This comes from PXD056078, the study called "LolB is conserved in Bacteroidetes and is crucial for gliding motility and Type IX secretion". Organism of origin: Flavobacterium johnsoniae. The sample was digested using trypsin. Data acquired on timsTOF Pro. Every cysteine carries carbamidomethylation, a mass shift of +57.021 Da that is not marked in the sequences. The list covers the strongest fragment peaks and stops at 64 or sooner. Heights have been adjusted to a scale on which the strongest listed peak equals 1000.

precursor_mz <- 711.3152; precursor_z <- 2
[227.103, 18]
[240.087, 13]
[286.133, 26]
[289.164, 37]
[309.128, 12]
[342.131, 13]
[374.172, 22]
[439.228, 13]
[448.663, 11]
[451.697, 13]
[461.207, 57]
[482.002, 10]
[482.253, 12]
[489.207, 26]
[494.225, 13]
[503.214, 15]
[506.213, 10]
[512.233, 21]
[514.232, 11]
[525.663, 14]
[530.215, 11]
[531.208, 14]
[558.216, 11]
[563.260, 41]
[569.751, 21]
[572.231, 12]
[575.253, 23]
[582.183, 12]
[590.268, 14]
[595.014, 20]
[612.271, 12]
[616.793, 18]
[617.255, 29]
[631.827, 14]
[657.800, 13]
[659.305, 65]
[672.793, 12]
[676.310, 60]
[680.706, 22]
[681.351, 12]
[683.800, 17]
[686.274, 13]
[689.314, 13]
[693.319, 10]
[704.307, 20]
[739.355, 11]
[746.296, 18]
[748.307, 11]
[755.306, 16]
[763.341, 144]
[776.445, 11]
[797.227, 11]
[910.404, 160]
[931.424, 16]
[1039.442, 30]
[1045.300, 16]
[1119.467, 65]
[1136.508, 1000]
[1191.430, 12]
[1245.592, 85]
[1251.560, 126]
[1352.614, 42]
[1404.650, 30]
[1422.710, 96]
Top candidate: GLDPEFSNTGDNR
Reliability: very high, 99%
Other contenders: -
Modifications: none | Backbone bonds with an ion: 7 of 12 | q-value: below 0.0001 | Protein's organism: Flavobacterium johnsoniae | Precursor neutral mass: 1420.616 Da | Stretches of unproven order: G1-D3, N8-T9, G10-D11, N12-R13
Peak assignments: 1136.508 [y10]; 910.404 [y8]; 763.341 [y7]; 1119.467 [y10-NH3]; 659.305 [b6]; 676.310 [y6]; 461.207 [y4]; 289.164 [y2]; 1039.442 [y9]; 617.255 [y11-H2O^2]; 374.172 [internal PEF]; 512.233 [b5]; 227.103 [internal PE]; 746.296 [y7-NH3]; 342.131 [internal DPE]; 494.225 [b5-H2O]